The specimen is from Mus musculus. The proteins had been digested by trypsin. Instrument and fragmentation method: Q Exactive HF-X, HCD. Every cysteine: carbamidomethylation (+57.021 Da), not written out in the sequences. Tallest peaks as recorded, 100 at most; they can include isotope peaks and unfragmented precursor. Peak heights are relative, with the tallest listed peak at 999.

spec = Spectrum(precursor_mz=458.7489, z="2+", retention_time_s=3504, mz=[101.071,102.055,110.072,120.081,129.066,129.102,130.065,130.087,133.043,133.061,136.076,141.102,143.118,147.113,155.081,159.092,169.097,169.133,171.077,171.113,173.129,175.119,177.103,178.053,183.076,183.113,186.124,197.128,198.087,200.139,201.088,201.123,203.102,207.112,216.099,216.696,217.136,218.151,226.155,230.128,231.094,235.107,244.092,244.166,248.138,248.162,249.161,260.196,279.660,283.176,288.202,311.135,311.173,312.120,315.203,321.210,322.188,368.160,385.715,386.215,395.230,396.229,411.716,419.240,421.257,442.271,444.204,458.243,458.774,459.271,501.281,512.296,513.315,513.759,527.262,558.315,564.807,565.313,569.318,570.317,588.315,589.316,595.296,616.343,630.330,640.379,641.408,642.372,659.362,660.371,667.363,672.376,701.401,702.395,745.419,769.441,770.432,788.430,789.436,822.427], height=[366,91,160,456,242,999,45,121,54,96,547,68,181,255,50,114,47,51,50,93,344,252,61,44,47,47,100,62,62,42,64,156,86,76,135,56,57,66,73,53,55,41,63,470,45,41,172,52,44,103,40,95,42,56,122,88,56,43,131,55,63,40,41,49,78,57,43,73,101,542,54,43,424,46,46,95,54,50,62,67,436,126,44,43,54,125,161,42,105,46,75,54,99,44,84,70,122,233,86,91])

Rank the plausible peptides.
{"GASLSWAPK": "99%"}

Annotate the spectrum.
[(101.071, "a2+"), (129.066, "b2+"), (129.102, "y1-H2O+"), (130.087, "y1-NH3+"), (147.113, "y1+"), (159.092, "Imm-W"), (198.087, "b3-H2O+"), (216.099, "b3+"), (226.155, "y2-H2O+"), (244.166, "y2+"), (311.173, "b4-H2O+"), (315.203, "y3+"), (385.715, "y7-H2O++"), (386.215, "y7-H2O++ isotope"), (458.243, "LSWA internal"), (501.281, "y4+"), (588.315, "y5+"), (589.316, "y5+ isotope"), (701.401, "y6+"), (788.430, "y7+"), (789.436, "y7+ isotope")]